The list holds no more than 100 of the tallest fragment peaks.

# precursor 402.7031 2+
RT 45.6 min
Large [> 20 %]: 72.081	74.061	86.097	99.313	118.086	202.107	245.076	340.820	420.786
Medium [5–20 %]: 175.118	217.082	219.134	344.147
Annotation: 118.086 is y1; 219.134 is y2; 245.076 is b2; 344.147 is b3; 217.082 is a2; 72.081 is imm. V; 74.061 is imm. T; 86.097 is imm. L/I
Sequence: DEVLETV
Certainty: 95%
Modifications: none
Elemental formula: C34H57N7O15
Matched intensity: 68%
Bonds covered: 4 of 6
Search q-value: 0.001

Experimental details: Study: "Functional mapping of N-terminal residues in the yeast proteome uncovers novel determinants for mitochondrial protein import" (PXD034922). The sample under study is from Saccharomyces cerevisiae. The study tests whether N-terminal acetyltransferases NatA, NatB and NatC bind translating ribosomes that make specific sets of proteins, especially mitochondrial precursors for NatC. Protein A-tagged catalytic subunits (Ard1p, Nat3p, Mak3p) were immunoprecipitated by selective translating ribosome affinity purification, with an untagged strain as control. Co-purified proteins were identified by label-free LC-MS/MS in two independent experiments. Sample details: strain: BY4741; material: cells; genotype: MAK3-protein A tagged; treatment: bait Mak3p (NatC); extract: IgG affinity purification of translating ribosomes (sel-TRAP). Protease used: trypsin. Which instrument and fragmentation? Q Exactive and HCD.